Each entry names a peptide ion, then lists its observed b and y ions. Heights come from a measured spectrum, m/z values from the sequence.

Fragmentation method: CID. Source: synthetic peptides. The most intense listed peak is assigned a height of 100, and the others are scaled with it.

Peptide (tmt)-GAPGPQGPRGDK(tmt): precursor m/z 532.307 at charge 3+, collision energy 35
188.642;2 <y1++>
287.192;9 <b1>
358.229;26 <b2>
376.276;32 <y1>
401.243;5 <y5++>
429.753;6 <y6++>
455.282;5 <b3>
491.303;8 <y2>
493.783;5 <y7++>
512.303;44 <b4>
524.298;26 <b9++>
542.309;5 <y8++>
548.324;18 <y3>
552.809;3 <b10++>
570.820;3 <y9++>
609.356;5 <b5>
610.323;56 <b11++>
619.346;100 <y10++>
654.865;12 <y11++>
704.425;3 <y4>
737.414;12 <b6>
794.436;9 <b7>
1083.611;3 <y8>

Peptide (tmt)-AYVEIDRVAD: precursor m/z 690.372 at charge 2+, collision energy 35
301.207;11 <b1>
460.251;50 <y4>
464.271;23 <b2>
538.801;57 <b7++>
540.272;2 <y9++>
563.339;23 <b3>
575.278;9 <y5>
588.335;25 <b8++>
623.853;100 <b9++>
692.382;7 <b4>
805.466;14 <b5>
817.405;14 <y7>
916.473;16 <y8>
920.493;64 <b6>
1079.537;20 <y9>

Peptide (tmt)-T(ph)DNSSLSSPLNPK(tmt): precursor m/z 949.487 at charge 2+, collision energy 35
376.276;21 <y1>
411.184;7 <b1>
473.328;100 <y2>
486.290;1 <y7++>
526.211;20 <b2>
542.832;3 <y8++>
586.348;4 <y9++>
587.371;21 <y3>
629.864;2 <y10++>
640.254;7 <b3>
686.885;3 <y11++>
700.456;5 <y4>
727.286;4 <b4>
744.399;3 <y12++>
797.508;65 <y5>
814.318;3 <b5>
884.540;34 <y6>
927.402;23 <b6>
971.572;25 <y7>
1014.434;3 <b7>
1084.656;14 <y8>
1101.466;4 <b8>
1171.688;12 <y9>
1198.519;3 <b9>
1258.720;8 <y10>
1311.603;11 <b10>
1372.763;28 <y11>
1425.646;37 <b11>
1487.790;14 <y12>
1522.699;3 <b12>

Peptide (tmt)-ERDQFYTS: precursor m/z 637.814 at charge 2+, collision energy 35
207.098;4 <y2>
359.213;6 <b1>
370.161;2 <y3>
379.703;9 <b4++>
453.238;19 <b5++>
515.314;4 <b2>
517.229;1 <y4>
534.769;87 <b6++>
585.293;100 <b7++>
630.341;72 <b3>
645.288;2 <y5>
758.399;3 <b4>
905.468;10 <b5>
916.416;8 <y7>
1068.531;13 <b6>

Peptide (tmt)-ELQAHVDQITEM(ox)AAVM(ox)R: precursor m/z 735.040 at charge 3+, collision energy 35
322.154;5 <y2>
404.729;60 <b5++>
421.223;10 <y3>
454.264;30 <b6++>
472.297;5 <b2>
492.260;15 <y4>
511.777;75 <b7++>
563.297;25 <y5>
575.806;95 <b8++>
600.355;20 <b3>
632.348;100 <b9++>
671.393;40 <b4>
682.872;20 <b10++>
710.332;20 <y6>
747.393;20 <b11++>
766.863;5 <y13++>
808.451;20 <b5>
820.911;15 <b12++>
839.375;20 <y7>
856.430;35 <b13++>
891.948;25 <b14++>
907.520;5 <b6>
922.953;10 <y16++>
940.423;65 <y8>
941.483;45 <b15++>
1015.000;15 <b16++>
1022.547;15 <b7>
1053.507;15 <y9>
1181.565;15 <y10>
1296.592;20 <y11>
1395.661;5 <y12>

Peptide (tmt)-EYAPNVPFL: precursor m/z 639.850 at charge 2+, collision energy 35
279.170;2 <y2>
376.223;64 <y3>
475.292;1 <y4>
593.313;5 <b3>
686.387;5 <y6>
804.409;1 <b5>
903.477;100 <b6>